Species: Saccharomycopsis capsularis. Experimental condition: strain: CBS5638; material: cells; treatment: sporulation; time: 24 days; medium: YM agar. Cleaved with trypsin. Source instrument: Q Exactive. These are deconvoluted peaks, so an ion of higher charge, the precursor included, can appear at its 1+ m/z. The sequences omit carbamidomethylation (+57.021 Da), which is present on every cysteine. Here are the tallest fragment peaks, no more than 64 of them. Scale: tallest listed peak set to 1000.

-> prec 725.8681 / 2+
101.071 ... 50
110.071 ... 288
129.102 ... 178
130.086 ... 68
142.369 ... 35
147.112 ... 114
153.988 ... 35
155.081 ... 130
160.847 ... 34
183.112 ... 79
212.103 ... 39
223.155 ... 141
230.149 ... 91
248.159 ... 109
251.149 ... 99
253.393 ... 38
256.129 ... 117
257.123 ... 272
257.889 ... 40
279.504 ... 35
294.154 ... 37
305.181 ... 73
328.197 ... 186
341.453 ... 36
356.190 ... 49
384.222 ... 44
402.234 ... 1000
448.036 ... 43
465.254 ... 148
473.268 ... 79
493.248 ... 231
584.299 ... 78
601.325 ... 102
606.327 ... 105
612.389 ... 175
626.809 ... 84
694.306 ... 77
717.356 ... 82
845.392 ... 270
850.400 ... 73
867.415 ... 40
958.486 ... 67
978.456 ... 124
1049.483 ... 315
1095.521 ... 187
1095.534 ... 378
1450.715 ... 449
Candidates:
  GAAGVHIEDQAPGTK (99%)
Modifications: none
Error: +0.3 ppm
Share of listed intensity explained: 85%
Bonds covered: 10 of 14
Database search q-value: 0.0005
Protein match: Isocitrate lyase (DASC09_003340, A0AAV5QE71)
Residues: 194-208
Ions assigned: 147.11 = y1 +K | 248.16 = y2 +T | 305.18 = y3 +G | 402.23 = y4 +P | 473.27 = y5 +A | 601.33 = y6 +Q | 845.39 = y8 +ED | 958.49 = y9 +I | 1095.53 = y10 +H | 257.12 = b4 | 356.19 = b5 +V | 493.25 = b6 +H | 606.33 = b7 +I | 850.40 = b9 +ED | 978.46 = b10 +Q | 1049.48 = b11 +A | 129.10 = y1-H2O | 130.09 = y1-NH3 | 230.15 = y2-H2O | 384.22 = y4-H2O | 584.30 = y6-NH3 | 101.07 = a2 | 328.20 = a5 | 465.25 = a6 | 717.36 = parent-NH3 2+ | 1450.72 = parent | 155.08 = int(PG) | 223.16 = int(HI-CO) | 251.15 = int(HI) | 256.13 = int(PGT) | 294.15 = int(GVH) | 110.07 = immonium H